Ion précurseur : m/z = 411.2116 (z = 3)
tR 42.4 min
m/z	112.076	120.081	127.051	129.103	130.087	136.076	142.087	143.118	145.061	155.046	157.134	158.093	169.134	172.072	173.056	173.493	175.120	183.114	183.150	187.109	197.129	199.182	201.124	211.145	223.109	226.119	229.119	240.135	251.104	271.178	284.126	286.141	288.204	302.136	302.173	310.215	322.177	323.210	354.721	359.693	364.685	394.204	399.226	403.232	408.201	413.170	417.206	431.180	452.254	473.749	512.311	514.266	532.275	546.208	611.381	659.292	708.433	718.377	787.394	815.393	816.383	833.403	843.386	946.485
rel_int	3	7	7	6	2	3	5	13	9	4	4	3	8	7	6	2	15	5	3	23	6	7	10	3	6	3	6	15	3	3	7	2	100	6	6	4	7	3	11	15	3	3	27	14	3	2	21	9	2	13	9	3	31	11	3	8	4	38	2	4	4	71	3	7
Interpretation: DGIIDK(+58.01)EDLR [75%]; else anything else [25%]
Precursor neutral mass: 1230.613 Da
Peaks accounted for:
145.061  a2
155.046  b2-H2O
158.093  y1-NH3
173.056  b2
175.120  y1
201.124  int(ID-CO)
229.119  int(ID)
271.178  y2-NH3
286.141  b3
288.204  y2
302.136  int(DK(+58.01))
359.693  y5^2
399.226  b4
403.232  y3
408.201  y6-H2O^2
413.170  int(DK(+58.01)E-H2O)
417.206  y6^2
431.180  int(DK(+58.01)E)
473.749  y7^2
514.266  y4-H2O
532.275  y4
546.208  int(DK(+58.01)ED)
718.377  y5
815.393  y6-H2O
816.383  y6-NH3
833.403  y6
946.485  y7

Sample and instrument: Organism of origin: Sus scrofa. Digested with trypsin. Measured on Orbitrap Fusion.